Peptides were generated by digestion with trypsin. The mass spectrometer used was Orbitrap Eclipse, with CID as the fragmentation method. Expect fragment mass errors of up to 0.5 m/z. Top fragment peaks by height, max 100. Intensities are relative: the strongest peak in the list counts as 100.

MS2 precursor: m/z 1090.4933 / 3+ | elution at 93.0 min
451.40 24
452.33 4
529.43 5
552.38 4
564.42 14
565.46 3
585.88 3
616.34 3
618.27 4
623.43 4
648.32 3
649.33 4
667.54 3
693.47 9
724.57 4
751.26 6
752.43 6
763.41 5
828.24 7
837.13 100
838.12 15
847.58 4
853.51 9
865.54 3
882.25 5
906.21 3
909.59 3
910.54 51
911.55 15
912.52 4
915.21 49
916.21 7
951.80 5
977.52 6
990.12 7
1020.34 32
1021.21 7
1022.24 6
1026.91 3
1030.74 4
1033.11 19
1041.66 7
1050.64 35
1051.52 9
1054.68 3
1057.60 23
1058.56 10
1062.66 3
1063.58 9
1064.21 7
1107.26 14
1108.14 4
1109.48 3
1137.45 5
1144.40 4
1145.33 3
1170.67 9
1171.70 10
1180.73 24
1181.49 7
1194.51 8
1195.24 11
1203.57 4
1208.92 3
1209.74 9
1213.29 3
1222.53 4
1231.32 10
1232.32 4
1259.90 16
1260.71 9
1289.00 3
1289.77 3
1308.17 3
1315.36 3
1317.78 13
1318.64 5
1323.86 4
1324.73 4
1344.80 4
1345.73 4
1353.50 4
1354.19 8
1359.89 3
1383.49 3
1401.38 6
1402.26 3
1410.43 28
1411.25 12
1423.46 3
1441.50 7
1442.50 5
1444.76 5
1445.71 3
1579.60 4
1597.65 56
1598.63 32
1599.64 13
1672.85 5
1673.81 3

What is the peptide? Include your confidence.
[Acetyl]-MEDSMDMDM[Oxidation]SPLRPQNYLFGC[Carbamidomethyl]ELK[TMTpro]
Reliability: 0.98
Competing matches: none close

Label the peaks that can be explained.
451.40 -> y1, 452.33 -> y1 iso1, 564.42 -> y2, 565.46 -> y2 iso1, 585.88 -> y7++, 618.27 -> b5-H2O, 693.47 -> y3, 751.26 -> b6, 837.13 -> y11++, 853.51 -> y4, 882.25 -> b7, 910.54 -> y5, 911.55 -> y5 iso1, 915.21 -> y12++, 1020.34 -> y14++, 1033.11 -> y23+++, 1050.64 -> b17++, 1057.60 -> y6, 1058.56 -> y6 iso1, 1063.58 -> y15++, 1107.26 -> b18++, 1144.40 -> b9, 1145.33 -> b9 iso1, 1170.67 -> y7, 1171.70 -> b19-H2O++, 1180.73 -> b19++, 1231.32 -> b10, 1232.32 -> b10 iso1, 1289.00 -> b21++, 1317.78 -> y19++, 1410.43 -> b23++, 1441.50 -> b12, 1442.50 -> b12 iso1, 1579.60 -> b13-H2O, 1597.65 -> b13, 1598.63 -> b13 iso1, 1672.85 -> y11, 1673.81 -> y11 iso1

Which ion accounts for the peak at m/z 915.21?
Ion y12++ is the peak at m/z 915.21: the last 12 residues (RPQNYLFGCELK), charge 2+.

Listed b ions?
b6, b7, b9, b10, b12, b13, b17, b18, b19, b21 and b23.

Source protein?
Nucleophosmin (NPM1, P06748), residues 1 to 24.

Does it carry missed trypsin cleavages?
Zero missed sites.